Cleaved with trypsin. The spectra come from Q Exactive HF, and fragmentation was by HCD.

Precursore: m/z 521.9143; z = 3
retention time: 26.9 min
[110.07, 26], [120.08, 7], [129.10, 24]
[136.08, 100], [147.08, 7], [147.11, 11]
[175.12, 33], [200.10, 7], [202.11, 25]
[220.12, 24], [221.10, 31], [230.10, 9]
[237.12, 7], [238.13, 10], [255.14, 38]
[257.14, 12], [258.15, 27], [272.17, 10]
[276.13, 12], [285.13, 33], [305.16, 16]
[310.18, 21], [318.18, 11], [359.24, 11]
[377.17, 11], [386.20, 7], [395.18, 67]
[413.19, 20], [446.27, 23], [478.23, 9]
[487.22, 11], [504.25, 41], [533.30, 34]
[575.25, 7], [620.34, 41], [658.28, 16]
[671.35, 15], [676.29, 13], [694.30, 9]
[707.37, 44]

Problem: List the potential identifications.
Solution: EDKGYTYSSSSAIR [99%]

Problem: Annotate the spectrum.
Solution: 136.08 is imm(Y), 175.12 is y1, 359.24 is y3, 446.27 is y4, 533.30 is y5, 575.25 is b5-H2O, 620.34 is y6, 676.29 is b6-H2O, 694.30 is b6, 707.37 is y7

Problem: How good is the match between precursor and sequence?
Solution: -0.1 ppm, based on a calculated m/z of 521.9144.

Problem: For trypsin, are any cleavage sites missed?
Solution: 1: after K3.

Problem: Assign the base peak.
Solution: The ion imm(Y) gives the peak at m/z 136.08; it corresponds to the immonium ion of tyrosine.

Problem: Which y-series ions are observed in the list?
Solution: y1, y3, y4, y5, y6 and y7.